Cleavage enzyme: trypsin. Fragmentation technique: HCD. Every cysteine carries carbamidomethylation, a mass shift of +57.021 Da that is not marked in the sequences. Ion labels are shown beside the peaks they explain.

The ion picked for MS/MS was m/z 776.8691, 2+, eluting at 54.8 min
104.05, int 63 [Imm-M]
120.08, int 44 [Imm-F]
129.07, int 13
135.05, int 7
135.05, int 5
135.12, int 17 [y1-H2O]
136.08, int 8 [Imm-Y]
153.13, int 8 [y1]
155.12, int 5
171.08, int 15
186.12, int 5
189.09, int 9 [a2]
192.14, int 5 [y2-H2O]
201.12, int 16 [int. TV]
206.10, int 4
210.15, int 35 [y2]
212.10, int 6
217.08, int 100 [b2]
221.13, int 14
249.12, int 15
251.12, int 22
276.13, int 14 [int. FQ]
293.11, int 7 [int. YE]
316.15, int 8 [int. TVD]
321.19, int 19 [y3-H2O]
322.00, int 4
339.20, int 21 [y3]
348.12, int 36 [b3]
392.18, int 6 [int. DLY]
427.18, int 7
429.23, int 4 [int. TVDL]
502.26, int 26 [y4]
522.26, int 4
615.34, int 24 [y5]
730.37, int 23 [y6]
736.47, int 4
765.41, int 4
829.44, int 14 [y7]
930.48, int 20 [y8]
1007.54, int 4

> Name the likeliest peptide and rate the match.
TDMFQTVDLYEGK[Label:13C(6)]
Estimated confidence: almost certain

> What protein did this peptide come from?
Transgelin (Tagln, P37804), residues 109 to 121.